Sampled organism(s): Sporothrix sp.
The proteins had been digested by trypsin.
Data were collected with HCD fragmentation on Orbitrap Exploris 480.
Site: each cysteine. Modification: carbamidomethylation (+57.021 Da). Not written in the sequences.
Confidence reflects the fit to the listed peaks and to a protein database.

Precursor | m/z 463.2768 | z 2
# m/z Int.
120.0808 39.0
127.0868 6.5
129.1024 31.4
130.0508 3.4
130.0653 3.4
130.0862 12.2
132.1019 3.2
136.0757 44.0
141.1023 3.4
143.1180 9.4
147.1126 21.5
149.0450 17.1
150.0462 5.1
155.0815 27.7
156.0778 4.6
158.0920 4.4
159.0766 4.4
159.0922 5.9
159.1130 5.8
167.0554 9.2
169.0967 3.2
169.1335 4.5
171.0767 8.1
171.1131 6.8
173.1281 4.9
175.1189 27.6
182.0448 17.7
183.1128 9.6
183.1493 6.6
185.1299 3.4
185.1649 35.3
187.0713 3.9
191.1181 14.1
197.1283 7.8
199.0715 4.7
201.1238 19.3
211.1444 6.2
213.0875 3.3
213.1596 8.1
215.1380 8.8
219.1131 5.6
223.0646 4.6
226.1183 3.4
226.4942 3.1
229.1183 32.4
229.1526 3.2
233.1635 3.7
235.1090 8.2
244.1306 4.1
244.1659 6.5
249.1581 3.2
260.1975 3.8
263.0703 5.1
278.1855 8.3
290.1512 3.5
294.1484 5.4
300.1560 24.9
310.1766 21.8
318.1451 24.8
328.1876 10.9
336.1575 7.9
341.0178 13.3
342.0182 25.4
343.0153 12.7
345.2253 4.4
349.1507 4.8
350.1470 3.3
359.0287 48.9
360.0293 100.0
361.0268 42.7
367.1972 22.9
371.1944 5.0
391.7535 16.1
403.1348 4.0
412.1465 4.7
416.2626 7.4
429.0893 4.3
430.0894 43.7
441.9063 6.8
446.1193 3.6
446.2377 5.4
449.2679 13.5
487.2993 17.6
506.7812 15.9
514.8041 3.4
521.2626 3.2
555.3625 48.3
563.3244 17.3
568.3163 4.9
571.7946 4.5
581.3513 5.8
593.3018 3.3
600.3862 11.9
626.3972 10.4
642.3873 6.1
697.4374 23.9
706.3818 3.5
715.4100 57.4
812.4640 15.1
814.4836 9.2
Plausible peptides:
1. LDAAPLLGR (prob. 99%)
Calculated monoisotopic mass: 924.5393 Da; Matched intensity: 18%; Bonds covered: 6 of 8; Neutral mass: 924.539 Da; Order not fixed by the main ion series: P5-L6, L7-G8
What each peak is: y1 175.1189 | y3 345.2253 | y5 555.3625 | y5 2+ 278.1855 | y6 626.3972 | y7 697.4374 | y8 812.4640 | b2 229.1183 | b3 300.1560 | b4 371.1944 | y1-NH3 158.0920 | b6-H2O 563.3244 | a2 201.1238